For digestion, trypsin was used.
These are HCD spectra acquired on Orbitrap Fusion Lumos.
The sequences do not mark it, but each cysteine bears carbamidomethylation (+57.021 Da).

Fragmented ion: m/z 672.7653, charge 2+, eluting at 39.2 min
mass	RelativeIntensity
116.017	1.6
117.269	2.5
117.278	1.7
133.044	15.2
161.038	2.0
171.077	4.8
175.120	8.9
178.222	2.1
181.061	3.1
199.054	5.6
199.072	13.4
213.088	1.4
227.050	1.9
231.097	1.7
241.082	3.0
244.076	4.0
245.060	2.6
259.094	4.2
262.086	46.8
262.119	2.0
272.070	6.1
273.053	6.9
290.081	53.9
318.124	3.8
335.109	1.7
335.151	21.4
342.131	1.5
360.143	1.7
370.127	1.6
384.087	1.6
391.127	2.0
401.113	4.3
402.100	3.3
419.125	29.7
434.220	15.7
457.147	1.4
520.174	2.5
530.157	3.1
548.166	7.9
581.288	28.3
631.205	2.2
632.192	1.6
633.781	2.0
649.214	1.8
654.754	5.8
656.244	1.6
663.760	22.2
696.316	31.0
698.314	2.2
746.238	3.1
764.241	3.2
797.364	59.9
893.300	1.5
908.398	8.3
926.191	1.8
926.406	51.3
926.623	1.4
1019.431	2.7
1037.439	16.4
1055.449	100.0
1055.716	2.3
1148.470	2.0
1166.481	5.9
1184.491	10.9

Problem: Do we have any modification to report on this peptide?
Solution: No, there is none to report.

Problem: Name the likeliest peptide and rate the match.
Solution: CEEETDFVCR
Certainty: 99%
Runners-up: none close

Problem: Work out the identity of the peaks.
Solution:
1055.449: y(8)
797.364: y(6)
290.081: b(2)
926.406: y(7)
262.086: a(2)
696.316: y(5)
419.125: b(3)
581.288: y(4)
663.760: parent-H2O 2+
335.151: y(2)
1037.439: y(8)-H2O
434.220: y(3)
133.044: a(1)
1184.491: y(9)
175.120: y(1)
908.398: y(7)-H2O
548.166: b(4)
272.070: b(2)-H2O
1166.481: y(9)-H2O
401.113: b(3)-H2O
259.094: int EE
318.124: y(2)-NH3
764.241: b(6)
746.238: b(6)-H2O
530.157: b(4)-H2O
241.082: int EE-H2O
520.174: a(4)
631.205: b(5)-H2O
391.127: a(3)
649.214: b(5)
231.097: int ET
360.143: int EET
342.131: int EET-H2O
893.300: b(7)-H2O
213.088: int ET-H2O

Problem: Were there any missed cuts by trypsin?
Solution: It has none.

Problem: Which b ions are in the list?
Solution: b2, b3, b4, b5 and b6.

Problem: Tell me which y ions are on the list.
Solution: y1, y2, y3, y4, y5, y6, y7, y8 and y9.

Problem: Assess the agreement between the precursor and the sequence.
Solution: Theoretical m/z 672.7634; mass error +2.9 ppm.